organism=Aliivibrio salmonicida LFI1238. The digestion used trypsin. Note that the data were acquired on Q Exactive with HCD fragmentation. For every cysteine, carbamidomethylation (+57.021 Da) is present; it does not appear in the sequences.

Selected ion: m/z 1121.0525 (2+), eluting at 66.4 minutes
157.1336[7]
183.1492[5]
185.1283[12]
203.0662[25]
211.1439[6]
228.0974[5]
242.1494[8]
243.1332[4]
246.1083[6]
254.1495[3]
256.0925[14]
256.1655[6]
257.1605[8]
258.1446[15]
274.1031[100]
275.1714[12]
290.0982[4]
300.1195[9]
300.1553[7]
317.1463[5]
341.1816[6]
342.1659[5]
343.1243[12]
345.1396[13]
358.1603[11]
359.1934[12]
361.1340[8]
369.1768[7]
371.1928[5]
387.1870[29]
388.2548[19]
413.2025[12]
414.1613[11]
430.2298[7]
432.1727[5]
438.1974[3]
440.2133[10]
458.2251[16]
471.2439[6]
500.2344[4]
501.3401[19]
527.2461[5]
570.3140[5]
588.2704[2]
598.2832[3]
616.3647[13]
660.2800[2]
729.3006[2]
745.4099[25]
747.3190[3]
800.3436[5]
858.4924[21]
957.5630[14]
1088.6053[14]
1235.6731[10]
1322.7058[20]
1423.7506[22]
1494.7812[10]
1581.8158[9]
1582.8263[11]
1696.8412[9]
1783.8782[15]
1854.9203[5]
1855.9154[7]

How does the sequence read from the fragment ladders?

Precursor record: m/z 1121.0525 | charge 2+ | neutral mass 2240.090 Da.

y series (read from the C-terminus; start 19.018, water plus a proton):
y2 275.1714: +256.1536 = a gap that may be K + Q (this step gives no order)
y3 388.2548: +113.0834 = L/I
y4 501.3401: +113.0853 = L/I
y5 616.3647: +115.0246 = D
y6 745.4099: +129.0452 = E
y7 858.4924: +113.0825 = L/I
y8 957.5630: +99.0706 = V
y9 1088.6053: +131.0423 = M
y10 1235.6731: +147.0678 = F
y11 1322.7058: +87.0327 = S
y12 1423.7506: +101.0448 = T
y13 1494.7812: +71.0306 = A
y14 1581.8158: +87.0346 = S
y15 1696.8412: +115.0254 = D
y16 1783.8782: +87.0370 = S
y17 1854.9203: +71.0421 = A
Between the last y ion and the whole peptide (MH+): 386.18 = unidentified residues

b series (read from the N-terminus; start 1.007, a proton):
b2 203.0662: +202.0589 = a gap that may be A + M, or D + S (this step gives no order)
b3 274.1031: +71.0369 = A
b4 387.1870: +113.0839 = L/I
b5 458.2251: +71.0381 = A
b7 660.2800: +202.0549 = a gap that may be D + S (this step gives no order)
b8 747.3190: +87.0390 = S

Sequence with mass gaps: <202.0589>ALASDSATSFMVLEDLL<256.1536>. L is written for L/I.

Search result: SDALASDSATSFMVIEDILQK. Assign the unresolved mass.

202.0589 = SD (calculated 202.059)
256.1536 = QK (calculated 256.154)
Peptide mass: 2240.088 Da (calculated).

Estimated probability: 99%
Interpreted peaks: y2 = 275.1714, y3 = 388.2548, y4 = 501.3401, y5 = 616.3647, y6 = 745.4099, y7 = 858.4924, y8 = 957.5630, y9 = 1088.6053, y10 = 1235.6731, y11 = 1322.7058, y12 = 1423.7506, y13 = 1494.7812, y14 = 1581.8158, y15 = 1696.8412, y16 = 1783.8782, y17 = 1854.9203, b2 = 203.0662, b3 = 274.1031, b4 = 387.1870, b5 = 458.2251, b7 = 660.2800, b8 = 747.3190, y2-H2O = 257.1605, y2-NH3 = 258.1446, b3-H2O = 256.0925, b4-H2O = 369.1768, b5-H2O = 440.2133, b6-H2O = 527.2461, b8-H2O = 729.3006, b9-H2O = 800.3436, a3 = 246.1083, a4 = 359.1934, a5 = 430.2298, internal-AL-CO = 157.1336, internal-AL = 185.1283, internal-LQ = 242.1494, internal-IE = 243.1332, internal-ALA = 256.1655, internal-SDS = 290.0982, internal-DAL = 300.1553, internal-IED = 358.1603, internal-ASDS = 361.1340, internal-DALA = 371.1928, internal-IEDI = 471.2439, y14 isotope = 1582.8263, y17 isotope = 1855.9154